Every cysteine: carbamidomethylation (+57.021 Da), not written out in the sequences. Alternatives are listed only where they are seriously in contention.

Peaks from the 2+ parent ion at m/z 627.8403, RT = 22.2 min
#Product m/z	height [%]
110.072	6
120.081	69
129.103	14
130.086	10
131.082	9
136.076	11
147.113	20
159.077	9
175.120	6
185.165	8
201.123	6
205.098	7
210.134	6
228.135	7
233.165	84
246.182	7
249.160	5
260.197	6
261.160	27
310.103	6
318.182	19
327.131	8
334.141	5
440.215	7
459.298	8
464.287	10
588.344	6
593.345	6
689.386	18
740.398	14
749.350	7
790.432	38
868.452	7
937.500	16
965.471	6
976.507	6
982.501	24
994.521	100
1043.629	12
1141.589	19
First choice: LFGFTTENVVK
Reliability: 99%
PTMs: none
Explained intensity: 70%
Measured neutral mass: 1253.666 Da
Identified fragments: [(994.521, "y9"), (233.165, "a2"), (120.081, "immonium F"), (790.432, "y7"), (261.160, "b2"), (147.113, "y1"), (318.182, "b3"), (1141.589, "y10"), (689.386, "y6"), (937.500, "y8"), (129.103, "y1-H2O"), (130.086, "y1-NH3"), (459.298, "y4"), (246.182, "y2"), (205.098, "FG internal"), (976.507, "y9-H2O")]

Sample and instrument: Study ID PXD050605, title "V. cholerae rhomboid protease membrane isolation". The sample is from Vibrio cholerae O1 biovar El Tor str. N16961. Sample details: strain: N16961; material: membrane fraction; fraction: gel band 10. Protein cleavage by trypsin. Acquisition instrument: Orbitrap Fusion Lumos.